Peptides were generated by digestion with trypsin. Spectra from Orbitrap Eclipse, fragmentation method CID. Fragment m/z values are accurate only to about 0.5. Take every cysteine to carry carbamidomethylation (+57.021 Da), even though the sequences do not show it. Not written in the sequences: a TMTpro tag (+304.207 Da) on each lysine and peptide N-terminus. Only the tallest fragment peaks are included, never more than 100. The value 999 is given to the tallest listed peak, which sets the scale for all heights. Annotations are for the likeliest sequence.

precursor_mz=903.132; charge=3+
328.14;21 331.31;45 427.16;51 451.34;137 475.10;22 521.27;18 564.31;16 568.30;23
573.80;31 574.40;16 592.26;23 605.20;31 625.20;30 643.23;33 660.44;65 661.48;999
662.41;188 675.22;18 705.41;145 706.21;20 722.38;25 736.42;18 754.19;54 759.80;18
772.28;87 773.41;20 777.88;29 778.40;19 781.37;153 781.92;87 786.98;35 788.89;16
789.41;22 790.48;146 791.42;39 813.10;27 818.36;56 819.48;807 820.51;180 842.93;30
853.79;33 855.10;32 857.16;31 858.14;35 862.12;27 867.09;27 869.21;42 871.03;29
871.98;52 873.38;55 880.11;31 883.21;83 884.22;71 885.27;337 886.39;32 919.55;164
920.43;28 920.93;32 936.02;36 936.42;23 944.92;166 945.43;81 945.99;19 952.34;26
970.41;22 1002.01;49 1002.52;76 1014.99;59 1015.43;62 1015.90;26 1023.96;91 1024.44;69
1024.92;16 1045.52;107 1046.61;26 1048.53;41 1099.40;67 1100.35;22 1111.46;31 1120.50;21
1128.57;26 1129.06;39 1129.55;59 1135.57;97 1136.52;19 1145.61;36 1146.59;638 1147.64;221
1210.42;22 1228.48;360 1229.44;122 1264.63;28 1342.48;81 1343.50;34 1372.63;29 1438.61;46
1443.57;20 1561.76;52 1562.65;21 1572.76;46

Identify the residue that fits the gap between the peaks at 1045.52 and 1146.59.
gap=101.07; residue=threonine (T); residue mass=101.05

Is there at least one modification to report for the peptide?
No modifications to list.

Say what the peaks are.
451.34 y1 +K, 661.48 y3 +PI, 790.48 y4 +E, 919.55 y5 +E, 1048.53 y6 +E, 1135.57 y7 +S, 568.30 y7^2, 1264.63 y8 +E, 1561.76 y11 +PEA, 781.37 y11^2, 944.92 y14^2 +PET, 1002.01 y15^2 +N, 521.27 b2 +SE, 592.26 b3 +A, 705.41 b4 +L, 819.48 b5 +N, 1045.52 b7 +PE, 1146.59 b8 +T, 1372.63 b10 +PE, 722.38 b11^2 +A, 1572.76 b12 +E, 786.98 b12^2, 1023.96 b16^2, 1129.06 b18^2 +PI, 1128.57 b8-H2O, 662.41 y3 isotope, 820.51 b5 isotope, 920.43 y5 isotope, 1046.61 b7 isotope, 1136.52 y7 isotope, 1147.64 b8 isotope, 1562.65 y11 isotope

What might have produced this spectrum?
SEALNPETPEAESEEEPIK
Certainty: 99%